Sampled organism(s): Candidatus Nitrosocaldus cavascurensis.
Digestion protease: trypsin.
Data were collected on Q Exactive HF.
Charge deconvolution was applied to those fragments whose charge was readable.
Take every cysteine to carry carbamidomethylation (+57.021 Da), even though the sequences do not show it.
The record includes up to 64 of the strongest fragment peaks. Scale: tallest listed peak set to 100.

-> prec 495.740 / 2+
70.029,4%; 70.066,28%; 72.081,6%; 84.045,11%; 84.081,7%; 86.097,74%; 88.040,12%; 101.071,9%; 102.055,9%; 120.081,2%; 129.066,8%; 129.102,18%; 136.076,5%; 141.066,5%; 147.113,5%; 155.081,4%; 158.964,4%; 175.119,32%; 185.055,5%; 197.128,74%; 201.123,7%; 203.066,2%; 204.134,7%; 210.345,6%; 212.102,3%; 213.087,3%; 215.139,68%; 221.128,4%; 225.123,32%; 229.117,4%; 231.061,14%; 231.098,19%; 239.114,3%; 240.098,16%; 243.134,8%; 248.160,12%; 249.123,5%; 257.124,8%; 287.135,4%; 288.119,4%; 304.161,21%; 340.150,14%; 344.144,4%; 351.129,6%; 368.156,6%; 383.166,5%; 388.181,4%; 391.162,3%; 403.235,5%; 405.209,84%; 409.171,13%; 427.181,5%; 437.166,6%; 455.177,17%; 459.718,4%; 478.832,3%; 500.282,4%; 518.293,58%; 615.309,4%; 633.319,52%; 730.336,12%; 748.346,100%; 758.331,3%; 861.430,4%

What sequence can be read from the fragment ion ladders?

The precursor m/z of 495.740 at charge 2+ translates to a neutral mass of 989.465 Da.

Start at 19.018 (water plus a proton) and follow the y series from the C-terminus:
y1 175.119: +156.101 = R
y2 304.161: +129.042 = E
y3 405.209: +101.048 = T
y4 518.293: +113.084 = L/I
y5 633.319: +115.026 = D
y6 748.346: +115.027 = D
y7 861.430: +113.084 = L/I
Final y -> MH+: 129.04 = E

The match is the peptide ELDDLTER. Its calculated mass is 989.467 Da. The ladders do not distinguish L from I.

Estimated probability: 99%
Peak labels: {"immonium E-H2O": 84.045, "immonium L/I": 86.097, "immonium D": 88.040, "a1": 102.055, "y1": 175.119, "internal LD-CO": 201.123, "internal DD-CO": 203.066, "internal TE-H2O": 213.087, "a2": 215.139, "b2-H2O": 225.123, "internal LD": 229.117, "internal DD": 231.061, "internal TE": 231.098, "b2": 243.134, "y2-NH3": 287.135, "y2": 304.161, "b3-H2O": 340.150, "internal LDD": 344.144, "y3-NH3": 388.181, "y3": 405.209, "b4-H2O": 455.177, "y4-H2O": 500.282, "y4": 518.293, "y5-H2O": 615.309, "y5": 633.319, "y6-H2O": 730.336, "y6": 748.346, "y7": 861.430}